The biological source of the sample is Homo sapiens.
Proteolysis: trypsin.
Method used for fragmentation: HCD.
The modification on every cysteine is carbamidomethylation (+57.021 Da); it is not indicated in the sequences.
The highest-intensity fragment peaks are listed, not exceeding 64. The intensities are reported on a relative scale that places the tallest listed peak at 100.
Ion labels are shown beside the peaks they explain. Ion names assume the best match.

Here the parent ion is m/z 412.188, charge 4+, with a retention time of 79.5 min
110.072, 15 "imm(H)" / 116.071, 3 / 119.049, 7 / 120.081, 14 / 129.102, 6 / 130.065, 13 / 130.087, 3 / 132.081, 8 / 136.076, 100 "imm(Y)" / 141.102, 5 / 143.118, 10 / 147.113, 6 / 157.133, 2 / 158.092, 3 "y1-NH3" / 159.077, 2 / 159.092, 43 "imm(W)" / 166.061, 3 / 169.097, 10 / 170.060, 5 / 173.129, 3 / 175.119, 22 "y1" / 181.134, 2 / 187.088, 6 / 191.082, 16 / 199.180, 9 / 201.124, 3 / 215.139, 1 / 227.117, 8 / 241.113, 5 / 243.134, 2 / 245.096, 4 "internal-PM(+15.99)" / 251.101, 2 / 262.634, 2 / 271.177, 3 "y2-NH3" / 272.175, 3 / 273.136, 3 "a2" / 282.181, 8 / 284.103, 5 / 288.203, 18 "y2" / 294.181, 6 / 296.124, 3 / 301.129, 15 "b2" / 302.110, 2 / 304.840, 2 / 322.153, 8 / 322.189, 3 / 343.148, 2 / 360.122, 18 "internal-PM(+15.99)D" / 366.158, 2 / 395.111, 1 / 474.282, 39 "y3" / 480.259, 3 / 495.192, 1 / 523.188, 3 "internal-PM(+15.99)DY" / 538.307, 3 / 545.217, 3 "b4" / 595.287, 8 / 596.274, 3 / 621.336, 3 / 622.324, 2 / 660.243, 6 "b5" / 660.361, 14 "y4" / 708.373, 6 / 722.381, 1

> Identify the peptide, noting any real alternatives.
- YHPM(+15.99)DYYWWLR, probability 99%

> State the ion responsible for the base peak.
The peak at m/z 136.076 belongs to imm(Y), i.e. the immonium ion of tyrosine.

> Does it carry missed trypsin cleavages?
The peptide contains none.